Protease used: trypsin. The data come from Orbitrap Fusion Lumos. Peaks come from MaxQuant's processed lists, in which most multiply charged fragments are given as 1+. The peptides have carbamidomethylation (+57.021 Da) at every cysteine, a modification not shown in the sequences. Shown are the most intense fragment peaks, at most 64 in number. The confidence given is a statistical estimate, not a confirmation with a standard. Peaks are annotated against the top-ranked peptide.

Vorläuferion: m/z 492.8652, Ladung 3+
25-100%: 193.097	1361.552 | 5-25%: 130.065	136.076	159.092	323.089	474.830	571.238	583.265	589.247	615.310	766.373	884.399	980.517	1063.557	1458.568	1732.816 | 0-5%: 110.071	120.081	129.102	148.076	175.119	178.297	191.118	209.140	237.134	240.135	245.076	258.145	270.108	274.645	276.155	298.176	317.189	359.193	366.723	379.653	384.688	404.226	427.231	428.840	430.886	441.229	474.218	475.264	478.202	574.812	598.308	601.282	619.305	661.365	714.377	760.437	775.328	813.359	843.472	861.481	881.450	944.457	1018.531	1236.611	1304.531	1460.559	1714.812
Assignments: 1361.552 (y13), 159.092 (Imm-W), 571.238 (y11++), 136.076 (Imm-Y), 475.264 (y5), 1304.531 (y12), 175.119 (y1), 404.226 (y4)
First choice: DGYADGWAQAGTAR plus a calcium ion in place of two protons (+37.947 Da), site not determined (outside chance, 25%)